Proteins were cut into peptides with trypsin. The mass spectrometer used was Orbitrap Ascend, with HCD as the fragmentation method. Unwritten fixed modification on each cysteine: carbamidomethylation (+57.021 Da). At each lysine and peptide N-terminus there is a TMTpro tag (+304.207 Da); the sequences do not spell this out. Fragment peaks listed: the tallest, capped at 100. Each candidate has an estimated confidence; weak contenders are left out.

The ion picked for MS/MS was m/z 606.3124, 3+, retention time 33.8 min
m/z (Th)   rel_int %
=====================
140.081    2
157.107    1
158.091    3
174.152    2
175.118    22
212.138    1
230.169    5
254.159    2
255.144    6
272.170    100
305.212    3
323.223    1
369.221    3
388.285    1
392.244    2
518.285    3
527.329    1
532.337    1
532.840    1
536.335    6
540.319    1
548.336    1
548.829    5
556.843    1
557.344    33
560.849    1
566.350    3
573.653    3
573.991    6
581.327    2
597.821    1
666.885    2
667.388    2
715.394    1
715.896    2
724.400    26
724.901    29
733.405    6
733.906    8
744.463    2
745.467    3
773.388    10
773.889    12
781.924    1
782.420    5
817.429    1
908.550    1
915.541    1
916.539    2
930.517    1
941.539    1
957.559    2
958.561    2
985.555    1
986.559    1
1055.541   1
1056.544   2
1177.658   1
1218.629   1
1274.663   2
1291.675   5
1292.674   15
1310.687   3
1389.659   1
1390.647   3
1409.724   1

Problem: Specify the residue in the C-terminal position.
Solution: Arginine (R).

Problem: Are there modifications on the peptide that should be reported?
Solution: Yes. Mods: phosphorylation on S3.

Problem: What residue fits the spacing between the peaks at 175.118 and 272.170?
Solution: The difference is 97.052, which corresponds to proline (P), residue mass 97.053.

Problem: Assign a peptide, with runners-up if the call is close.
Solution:
1) SGS[Phospho]LKGPDDPR (0.95)
2) S[Phospho]GSLKGPDDPR (0.05)
The fragments leave the site open.

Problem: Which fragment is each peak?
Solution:
175.12	y1
272.17	y2
392.24	b1
581.33	b5++
773.39	b9++
157.11	y1-H2O
158.09	y1-NH3
254.16	y2-H2O
255.14	y2-NH3
518.29	b3-H3PO4
532.34	b5-H3PO4++
560.85	b6-H3PO4++
666.89	b8-H3PO4++
724.40	b9-H3PO4++
573.65	prec-H3PO4+++
305.21	whole tag
532.84	b5-H3PO4++ iso1
667.39	b8-H3PO4++ iso1
724.90	b9-H3PO4++ iso1
773.89	b9++ iso1

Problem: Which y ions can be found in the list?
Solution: y1 and y2.

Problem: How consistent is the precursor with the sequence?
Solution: Compared with the calculated m/z (606.3199), the error amounts to -12.3 ppm.

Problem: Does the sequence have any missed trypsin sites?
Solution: 1 skipped, after K5.